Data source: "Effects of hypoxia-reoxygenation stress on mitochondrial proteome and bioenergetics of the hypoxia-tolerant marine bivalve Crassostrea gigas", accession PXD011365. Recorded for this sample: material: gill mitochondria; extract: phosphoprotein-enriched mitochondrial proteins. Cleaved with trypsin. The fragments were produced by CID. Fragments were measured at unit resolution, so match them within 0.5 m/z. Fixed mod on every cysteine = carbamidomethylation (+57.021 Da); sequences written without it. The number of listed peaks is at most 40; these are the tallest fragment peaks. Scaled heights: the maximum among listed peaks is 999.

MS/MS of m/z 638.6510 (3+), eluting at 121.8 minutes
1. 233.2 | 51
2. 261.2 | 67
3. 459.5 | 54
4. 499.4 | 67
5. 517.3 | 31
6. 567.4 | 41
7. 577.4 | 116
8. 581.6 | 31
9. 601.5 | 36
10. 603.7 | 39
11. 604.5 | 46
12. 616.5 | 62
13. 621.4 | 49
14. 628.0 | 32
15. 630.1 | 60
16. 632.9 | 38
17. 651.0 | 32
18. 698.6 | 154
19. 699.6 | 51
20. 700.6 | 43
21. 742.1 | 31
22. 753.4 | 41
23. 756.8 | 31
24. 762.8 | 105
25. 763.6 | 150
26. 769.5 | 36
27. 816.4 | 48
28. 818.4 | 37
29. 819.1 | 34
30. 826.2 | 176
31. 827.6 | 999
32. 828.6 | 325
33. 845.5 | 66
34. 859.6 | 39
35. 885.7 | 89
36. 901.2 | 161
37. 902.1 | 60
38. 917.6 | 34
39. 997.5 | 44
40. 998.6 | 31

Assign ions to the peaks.
a_2 = 233.2, b_2 = 261.2, b_7++ = 459.5, y_4 = 567.4, y_9++ = 577.4, b_9++ = 581.6, y_11++ = 698.6, y_6 = 753.4, y_12++ = 762.8, y_13++ = 827.6, y_14++ = 901.2, b_7 = 917.6, y_8 = 997.5, y_8 isotope = 998.6

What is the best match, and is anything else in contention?
IFEELERPFSVDNYR
Estimated confidence: very high
Alternatives: n/a

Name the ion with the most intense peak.
The peak at m/z 827.6 comes from y_13++, that is, the last 13 residues (EELERPFSVDNYR), charge 2+.

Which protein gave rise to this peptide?
MACPF domain-containing protein (A0A8W8IH54), residues 925 to 939; the same sequence is also encoded elsewhere (other genes: 2).

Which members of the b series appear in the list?
b2, b7 and b9.